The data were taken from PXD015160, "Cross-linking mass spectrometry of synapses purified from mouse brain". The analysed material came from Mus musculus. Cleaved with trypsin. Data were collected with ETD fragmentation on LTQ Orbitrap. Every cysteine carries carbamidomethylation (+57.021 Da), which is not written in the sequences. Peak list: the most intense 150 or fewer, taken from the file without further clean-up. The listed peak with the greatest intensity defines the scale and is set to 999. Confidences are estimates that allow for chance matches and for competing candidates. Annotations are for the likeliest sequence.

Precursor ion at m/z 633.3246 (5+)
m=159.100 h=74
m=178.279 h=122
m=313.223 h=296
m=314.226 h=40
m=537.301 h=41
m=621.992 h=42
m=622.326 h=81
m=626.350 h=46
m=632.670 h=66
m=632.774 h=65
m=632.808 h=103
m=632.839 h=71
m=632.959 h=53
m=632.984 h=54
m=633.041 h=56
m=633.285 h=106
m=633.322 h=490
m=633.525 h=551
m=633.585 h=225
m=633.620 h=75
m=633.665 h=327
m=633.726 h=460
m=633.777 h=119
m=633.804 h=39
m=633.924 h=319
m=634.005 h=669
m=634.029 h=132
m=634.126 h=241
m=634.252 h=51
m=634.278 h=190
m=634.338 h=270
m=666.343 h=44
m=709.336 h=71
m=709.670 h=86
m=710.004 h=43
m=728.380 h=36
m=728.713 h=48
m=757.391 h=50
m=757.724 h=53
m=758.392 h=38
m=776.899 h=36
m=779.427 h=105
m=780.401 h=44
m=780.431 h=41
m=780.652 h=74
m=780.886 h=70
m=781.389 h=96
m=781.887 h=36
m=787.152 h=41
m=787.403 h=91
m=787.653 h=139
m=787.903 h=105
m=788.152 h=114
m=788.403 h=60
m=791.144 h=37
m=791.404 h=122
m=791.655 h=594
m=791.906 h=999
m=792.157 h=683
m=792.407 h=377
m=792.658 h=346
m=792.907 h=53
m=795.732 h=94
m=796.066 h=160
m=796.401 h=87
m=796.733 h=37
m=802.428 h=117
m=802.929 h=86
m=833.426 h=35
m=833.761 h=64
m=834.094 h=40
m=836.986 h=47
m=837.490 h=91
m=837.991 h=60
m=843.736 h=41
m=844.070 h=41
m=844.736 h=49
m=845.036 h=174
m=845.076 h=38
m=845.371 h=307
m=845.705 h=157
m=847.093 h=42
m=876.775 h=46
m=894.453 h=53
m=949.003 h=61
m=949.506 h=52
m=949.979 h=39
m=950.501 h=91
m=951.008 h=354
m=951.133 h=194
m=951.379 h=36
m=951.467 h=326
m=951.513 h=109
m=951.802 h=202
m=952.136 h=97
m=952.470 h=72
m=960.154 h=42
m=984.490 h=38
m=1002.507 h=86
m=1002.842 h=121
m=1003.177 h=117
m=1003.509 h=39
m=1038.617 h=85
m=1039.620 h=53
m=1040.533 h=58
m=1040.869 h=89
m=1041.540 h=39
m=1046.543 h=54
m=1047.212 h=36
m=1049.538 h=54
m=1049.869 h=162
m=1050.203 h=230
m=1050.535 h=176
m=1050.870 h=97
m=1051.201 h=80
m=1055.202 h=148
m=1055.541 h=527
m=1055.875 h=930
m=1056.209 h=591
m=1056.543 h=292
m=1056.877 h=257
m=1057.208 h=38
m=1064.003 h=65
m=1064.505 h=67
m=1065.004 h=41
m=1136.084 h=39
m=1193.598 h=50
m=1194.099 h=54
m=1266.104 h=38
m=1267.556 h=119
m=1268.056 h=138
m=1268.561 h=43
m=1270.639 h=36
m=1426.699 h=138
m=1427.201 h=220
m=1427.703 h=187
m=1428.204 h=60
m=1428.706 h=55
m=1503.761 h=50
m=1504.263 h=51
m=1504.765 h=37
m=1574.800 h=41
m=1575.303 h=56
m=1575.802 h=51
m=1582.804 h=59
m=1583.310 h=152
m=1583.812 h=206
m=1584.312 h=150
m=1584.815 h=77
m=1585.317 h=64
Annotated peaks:
* 159.100 = z1 +R
* 537.301 = z4 +LHQ
* 666.343 = z5 +E
* 894.453 = z7 +DL
* 709.336 = z18³⁺
* 951.133 = z25³⁺
* 313.223 = c3 +VPV
* 626.350 = c6 +EPS
* 802.428 = c15²⁺
* 728.380 = c20³⁺
* 757.391 = c21³⁺ +S
* 795.732 = c22³⁺ +D
* 833.426 = c23³⁺ +L
* 1002.507 = c27³⁺
* 780.431 = z6+H
* 837.490 = c8-H
* 633.322 = p⁵⁺
* 791.404 = p⁴⁺
* 314.226 = c3 M+1
* 633.525 = p⁵⁺ M+1
* 709.670 = z18³⁺ M+1
* 710.004 = z18³⁺ M+2
* 728.713 = c20³⁺ M+1
* 757.724 = c21³⁺ M+1
* 796.066 = c22³⁺ M+1
* 796.401 = c22³⁺ M+2
* 796.733 = c22³⁺ M+3
* 802.929 = c15²⁺ M+1
* 833.761 = c23³⁺ M+1
* 834.094 = c23³⁺ M+2
* 951.467 = z25³⁺ M+1
* 951.802 = z25³⁺ M+2
* 952.136 = z25³⁺ M+3
* 1002.842 = c27³⁺ M+1
* 1003.177 = c27³⁺ M+2
* 1003.509 = c27³⁺ M+3
Best hit: VPVEPSLVLSM[Oxidation]PPSHNQLSHSDLELHQR
Estimated confidence: very likely, 90%
Mods: oxidation on M11; Precursor mass error: -1.9 ppm; Share of listed intensity explained: 20%; Backbone bonds with an ion: 10 of 27; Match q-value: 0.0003; From protein: DISP complex protein LRCH3 (Lrch3, Q8BVU0); Location: 444-471